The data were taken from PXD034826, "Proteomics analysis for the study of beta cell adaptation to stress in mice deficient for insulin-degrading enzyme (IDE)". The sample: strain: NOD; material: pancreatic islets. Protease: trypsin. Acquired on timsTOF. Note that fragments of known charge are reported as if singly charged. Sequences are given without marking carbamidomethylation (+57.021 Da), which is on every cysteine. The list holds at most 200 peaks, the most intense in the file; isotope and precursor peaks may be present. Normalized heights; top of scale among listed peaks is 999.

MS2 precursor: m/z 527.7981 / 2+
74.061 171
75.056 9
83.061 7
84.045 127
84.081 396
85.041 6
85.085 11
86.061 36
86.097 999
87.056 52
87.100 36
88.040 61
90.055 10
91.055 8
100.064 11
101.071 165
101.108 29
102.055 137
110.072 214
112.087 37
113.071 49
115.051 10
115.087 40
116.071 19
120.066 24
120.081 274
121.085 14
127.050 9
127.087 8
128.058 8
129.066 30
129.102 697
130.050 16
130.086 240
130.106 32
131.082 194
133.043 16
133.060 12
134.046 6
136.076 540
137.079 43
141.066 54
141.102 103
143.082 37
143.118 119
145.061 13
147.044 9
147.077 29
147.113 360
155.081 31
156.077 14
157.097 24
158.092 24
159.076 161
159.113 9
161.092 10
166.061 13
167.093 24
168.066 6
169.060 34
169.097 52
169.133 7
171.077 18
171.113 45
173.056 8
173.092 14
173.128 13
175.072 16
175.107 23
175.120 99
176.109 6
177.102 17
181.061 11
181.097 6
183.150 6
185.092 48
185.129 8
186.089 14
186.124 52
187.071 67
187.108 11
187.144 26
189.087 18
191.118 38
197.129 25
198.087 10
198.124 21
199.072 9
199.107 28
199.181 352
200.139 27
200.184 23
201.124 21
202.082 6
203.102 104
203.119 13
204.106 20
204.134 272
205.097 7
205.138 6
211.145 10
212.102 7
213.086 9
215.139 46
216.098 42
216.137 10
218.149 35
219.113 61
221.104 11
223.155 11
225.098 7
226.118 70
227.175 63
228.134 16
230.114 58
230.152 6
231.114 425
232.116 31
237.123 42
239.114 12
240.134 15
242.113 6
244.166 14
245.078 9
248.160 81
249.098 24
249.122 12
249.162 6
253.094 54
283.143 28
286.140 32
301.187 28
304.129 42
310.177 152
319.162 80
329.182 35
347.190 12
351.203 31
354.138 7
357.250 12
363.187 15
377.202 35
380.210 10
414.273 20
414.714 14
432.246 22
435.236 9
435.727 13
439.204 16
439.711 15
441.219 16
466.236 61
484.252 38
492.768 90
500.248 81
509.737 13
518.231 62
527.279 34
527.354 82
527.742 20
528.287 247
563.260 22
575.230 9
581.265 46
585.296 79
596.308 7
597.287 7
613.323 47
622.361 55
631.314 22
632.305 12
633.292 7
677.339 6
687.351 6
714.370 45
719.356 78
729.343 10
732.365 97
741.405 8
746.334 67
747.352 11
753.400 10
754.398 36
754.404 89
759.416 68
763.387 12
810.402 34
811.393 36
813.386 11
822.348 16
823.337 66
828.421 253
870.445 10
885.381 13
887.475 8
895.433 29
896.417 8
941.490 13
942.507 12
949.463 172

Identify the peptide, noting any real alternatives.
IINTIHDTK (prob. 99%)

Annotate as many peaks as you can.
74.06 -> T immonium; 84.08 -> K-NH3 immonium; 85.09 -> K-NH3 immonium iso1; 86.10 -> L/I immonium; 87.06 -> N immonium; 87.10 -> L/I immonium iso1; 88.04 -> D immonium; 101.11 -> K immonium; 110.07 -> H immonium; 129.10 -> y1-H2O; 130.09 -> y1-NH3; 130.11 -> y1-H2O iso1; 147.11 -> y1; 199.18 -> a2; 200.18 -> a2 iso1; 227.18 -> b2; 230.15 -> y2-H2O; 242.11 -> y4-NH3²⁺; 248.16 -> y2; 249.16 -> y2 iso1; 329.18 -> int. INT; 354.14 -> int. HDT; 363.19 -> y3; 414.71 -> y7²⁺; 500.25 -> y4; 596.31 -> y5-NH3; 811.39 -> y7-NH3; 828.42 -> y7

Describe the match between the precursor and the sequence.
The mass error is -0.2 ppm, as the calculated m/z is 527.7982.

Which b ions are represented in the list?
b2.

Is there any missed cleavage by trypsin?
No.

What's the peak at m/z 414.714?
At m/z 414.714 the ion is y7²⁺, which denotes the last 7 residues (NTIHDTK), charge 2+.